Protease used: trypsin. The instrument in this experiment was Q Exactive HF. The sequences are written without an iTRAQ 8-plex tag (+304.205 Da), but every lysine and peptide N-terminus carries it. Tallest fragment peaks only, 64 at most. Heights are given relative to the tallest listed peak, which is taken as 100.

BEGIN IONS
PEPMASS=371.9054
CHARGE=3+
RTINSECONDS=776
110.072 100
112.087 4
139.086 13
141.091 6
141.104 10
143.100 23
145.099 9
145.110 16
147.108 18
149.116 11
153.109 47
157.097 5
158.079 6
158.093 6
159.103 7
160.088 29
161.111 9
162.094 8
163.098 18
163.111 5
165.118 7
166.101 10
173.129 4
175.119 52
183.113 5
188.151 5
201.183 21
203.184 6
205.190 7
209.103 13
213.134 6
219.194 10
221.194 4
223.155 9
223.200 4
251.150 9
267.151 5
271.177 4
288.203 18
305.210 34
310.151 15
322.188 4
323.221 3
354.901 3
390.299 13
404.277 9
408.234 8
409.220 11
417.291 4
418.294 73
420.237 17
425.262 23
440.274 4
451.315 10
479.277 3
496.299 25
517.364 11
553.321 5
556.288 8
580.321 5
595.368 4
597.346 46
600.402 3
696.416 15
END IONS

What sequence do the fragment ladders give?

Taking the precursor at m/z 371.9054 with its charge of 3+, we get a neutral mass of 1112.694 Da.

Series: y; read from: C-terminus; start: water plus a proton (19.018):
y1 175.119: +156.101 = R
y2 288.203: +113.084 = L/I
y3 425.262: +137.059 = H
y4 496.299: +71.037 = A
y5 597.346: +101.047 = T
y6 696.416: +99.070 = V
Beyond the last y ion, up to the whole peptide (MH+): 417.29 = L/I with the terminal +304.21

Here is the b series, read from the N-terminus and starting from a proton (1.007):
b1 418.294: +417.287 = L/I with the terminal +304.21
b2 517.364: +99.070 = V

The match is IVTAHIR (calculated mass 1112.697 Da). Caveat: nothing in these steps tells L from I.

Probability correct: 99%
Assigned peaks:
175.119 → y1
288.203 → y2
425.262 → y3
213.134 → y3++
496.299 → y4
597.346 → y5
696.416 → y6
418.294 → b1
517.364 → b2
158.093 → y1-NH3
271.177 → y2-NH3
408.234 → y3-NH3
479.277 → y4-NH3
580.321 → y5-NH3
600.402 → b3-H2O
390.299 → a1
209.103 → internal-AH
223.155 → internal-HI-CO
251.150 → internal-HI
310.151 → internal-TAH
322.188 → internal-AHI
409.220 → internal-VTAH
110.072 → imm(H)
112.087 → imm(R-NH3)
305.210 → cleaved tag